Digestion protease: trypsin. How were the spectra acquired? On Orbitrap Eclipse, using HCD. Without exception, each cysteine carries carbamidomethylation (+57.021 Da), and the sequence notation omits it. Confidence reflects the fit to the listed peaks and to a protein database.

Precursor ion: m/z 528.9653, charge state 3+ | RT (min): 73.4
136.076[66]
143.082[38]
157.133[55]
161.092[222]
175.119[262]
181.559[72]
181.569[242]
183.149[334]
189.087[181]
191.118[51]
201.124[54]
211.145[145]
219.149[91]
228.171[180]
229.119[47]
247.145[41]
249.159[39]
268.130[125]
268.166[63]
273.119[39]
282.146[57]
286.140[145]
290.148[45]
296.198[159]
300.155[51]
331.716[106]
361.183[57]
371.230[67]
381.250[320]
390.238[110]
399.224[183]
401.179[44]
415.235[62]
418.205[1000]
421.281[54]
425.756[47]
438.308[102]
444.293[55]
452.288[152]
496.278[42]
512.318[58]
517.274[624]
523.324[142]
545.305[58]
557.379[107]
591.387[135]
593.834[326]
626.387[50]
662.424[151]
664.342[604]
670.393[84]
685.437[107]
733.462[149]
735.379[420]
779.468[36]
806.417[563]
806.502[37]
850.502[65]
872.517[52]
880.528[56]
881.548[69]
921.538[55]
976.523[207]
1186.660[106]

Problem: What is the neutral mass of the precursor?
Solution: Multiplying (m/z − 1.00728) by 3 gives a neutral mass of 1583.874 Da.

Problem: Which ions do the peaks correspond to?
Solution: 143.082 internal AA, 161.092 a2, 175.119 y1, 183.149 internal PI-CO, 189.087 b2, 211.145 internal PI, 219.149 internal FV-CO, 247.145 internal FV, 268.130 b3-H2O, 273.119 y2-NH3, 286.140 b3, 290.148 y2, 361.183 y3, 371.230 a4, 381.250 internal PIK(+42.01), 390.238 b7++, 399.224 b4, 401.179 y4-NH3, 418.205 y4, 421.281 internal PIPI, 425.756 b8++, 452.288 internal PIK(+42.01)A, 496.278 b5, 517.274 y5, 523.324 internal PIK(+42.01)AA, 545.305 y10++, 591.387 internal PIPIK(+42.01), 593.834 y11++, 662.424 internal PIPIK(+42.01)A, 664.342 y6, 670.393 internal PIK(+42.01)AAF, 735.379 y7, 779.468 b7, 806.417 y8, 850.502 b8, 921.538 b9, 976.523 y9, 1186.660 y11

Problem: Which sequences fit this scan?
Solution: TSPIPIK(+42.01)AAFVGADR (prob. 99%)

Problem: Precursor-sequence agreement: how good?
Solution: Calculated m/z: 528.9630; error: +4.4 ppm.

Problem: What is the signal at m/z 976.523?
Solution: The ion y9 gives the peak at m/z 976.523; it corresponds to the last 9 residues (KAAFVGADR), charge 1+.